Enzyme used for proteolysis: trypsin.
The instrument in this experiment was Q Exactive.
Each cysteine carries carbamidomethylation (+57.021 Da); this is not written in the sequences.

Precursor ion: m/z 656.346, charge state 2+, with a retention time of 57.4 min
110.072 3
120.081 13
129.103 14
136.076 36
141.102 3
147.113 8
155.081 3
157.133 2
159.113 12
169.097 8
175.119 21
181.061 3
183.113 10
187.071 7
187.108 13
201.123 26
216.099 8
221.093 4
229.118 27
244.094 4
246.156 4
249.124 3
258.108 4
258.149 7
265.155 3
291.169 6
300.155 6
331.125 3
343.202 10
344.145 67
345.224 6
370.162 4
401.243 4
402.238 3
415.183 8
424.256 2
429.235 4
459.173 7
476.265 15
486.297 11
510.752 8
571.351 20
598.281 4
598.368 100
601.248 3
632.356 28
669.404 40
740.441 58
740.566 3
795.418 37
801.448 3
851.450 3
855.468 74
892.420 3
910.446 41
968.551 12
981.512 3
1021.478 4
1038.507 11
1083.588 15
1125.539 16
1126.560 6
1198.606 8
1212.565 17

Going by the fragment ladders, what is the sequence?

Precursor m/z = 656.346, charge = 2+, neutral mass = 1310.677 Da.

In the y series, reading runs from the C-terminus and begins at water plus a proton (19.018):
y1 175.119: +156.101 = R
y2 246.156: +71.037 = A
y ion 598.368: +352.212 = a gap of unknown composition
y ion 669.404: +71.036 = A
y ion 740.441: +71.037 = A
y ion 855.468: +115.027 = D
y ion 968.551: +113.083 = L/I
y ion 1083.588: +115.037 = D
y ion 1198.606: +115.018 = D
What remains between the final y ion and the whole peptide (MH+)? 113.08 = L/I

b series, read from the N-terminus, beginning at a proton (1.007):
b2 229.118: +228.111 = possibly D + L/I, or E + V, or M + P (order not shown)
b3 344.145: +115.027 = D

Together the steps give LDDLDAA{352.212}AR, with each open stretch written as its mass. L stands for leucine or isoleucine, which have the same mass.

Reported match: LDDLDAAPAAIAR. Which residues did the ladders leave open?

352.212: PAAI, 352.211 by calculation
The whole peptide comes to 1310.683 Da, against 1310.677 measured.

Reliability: 0.99
Ion assignments: 141.102 = int AP-CO; 169.097 = int AP; 175.119 = y1; 187.071 = int DA; 201.123 = a2; 229.118 = b2; 246.156 = y2; 258.108 = int DAA; 300.155 = int LDA; 344.145 = b3; 415.183 = int DLDA; 424.256 = int PAAIA; 459.173 = int DDLD; 476.265 = y10-NH3 2+; 598.368 = y6; 669.404 = y7; 740.441 = y8; 855.468 = y9; 968.551 = y10; 1083.588 = y11; 1198.606 = y12
Another precursor seems to contribute: VSSQDYGVMGLR/2 at m/z 656.32, with 187.108 = b2; 345.224 = y3; 632.356 = y6; 795.418 = y7; 910.446 = y8; 1038.507 = y9; 1125.539 = y10; 1212.565 = y11